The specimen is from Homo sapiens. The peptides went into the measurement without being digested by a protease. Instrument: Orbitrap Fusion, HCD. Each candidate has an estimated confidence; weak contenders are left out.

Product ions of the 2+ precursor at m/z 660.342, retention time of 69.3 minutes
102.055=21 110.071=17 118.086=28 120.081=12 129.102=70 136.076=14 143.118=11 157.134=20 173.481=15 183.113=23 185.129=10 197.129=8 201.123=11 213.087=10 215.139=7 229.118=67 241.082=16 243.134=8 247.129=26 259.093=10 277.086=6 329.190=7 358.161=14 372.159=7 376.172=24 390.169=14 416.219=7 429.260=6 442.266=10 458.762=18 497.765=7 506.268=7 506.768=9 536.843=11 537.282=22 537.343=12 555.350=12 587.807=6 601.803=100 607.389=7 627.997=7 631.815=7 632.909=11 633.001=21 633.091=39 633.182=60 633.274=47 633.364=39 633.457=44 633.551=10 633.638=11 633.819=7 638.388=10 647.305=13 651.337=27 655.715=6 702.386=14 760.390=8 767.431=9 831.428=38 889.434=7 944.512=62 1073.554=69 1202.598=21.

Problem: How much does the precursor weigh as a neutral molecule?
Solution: Multiplying (m/z − 1.00728) by 2 gives a neutral mass of 1318.669 Da.

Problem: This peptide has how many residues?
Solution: Its length is 11 residues.

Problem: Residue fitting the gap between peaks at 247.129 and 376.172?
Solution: For a gap of 129.043, the match is glutamate (E), with residue mass 129.043.

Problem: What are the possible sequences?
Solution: ALKELM(+15.99)EIEEV
Confidence: 99%

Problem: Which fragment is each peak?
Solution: 102.06 (imm E), 118.09 (y1), 157.13 (a2), 185.13 (b2), 215.14 (internal EL-CO), 229.12 (y2-H2O), 241.08 (internal EE-H2O), 243.13 (internal EL), 247.13 (y2), 259.09 (internal EE), 277.09 (internal M(+15.99)E), 358.16 (y3-H2O), 372.16 (internal ELM(+15.99)-H2O), 376.17 (y3), 390.17 (internal ELM(+15.99)), 416.22 (b7++), 442.27 (b4), 537.28 (b9++), 537.34 (b5-H2O), 555.35 (b5), 601.80 (b10++), 638.39 (b6-CH4SO), 651.34 (precursor-H2O++), 702.39 (b6), 767.43 (b7-CH4SO), 831.43 (b7), 944.51 (b8), 1073.55 (b9), 1202.60 (b10)

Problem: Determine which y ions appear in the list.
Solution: y1, y2 and y3.

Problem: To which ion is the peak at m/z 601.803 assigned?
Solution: m/z 601.803: b10++, the first 10 residues (ALKELMEIEE), charge 2+.